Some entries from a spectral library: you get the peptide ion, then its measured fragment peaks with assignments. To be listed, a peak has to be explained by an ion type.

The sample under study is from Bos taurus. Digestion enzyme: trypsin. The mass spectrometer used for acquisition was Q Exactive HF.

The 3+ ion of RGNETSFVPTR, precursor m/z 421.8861
102.06 15 immonium E
120.08 70 immonium F
175.12 36 y1+
187.11 12 y3++
259.14 6 y2-NH3+
328.17 12 b3+
356.19 10 y3-NH3+
373.22 100 y3+
457.21 17 b4+
472.29 21 y4+
540.25 7 b5-H2O+
619.36 18 y5+
627.28 27 b6-H2O+
645.29 23 b6+
706.39 18 y6+
764.36 17 a7+
792.36 28 b7+
Probability: 99%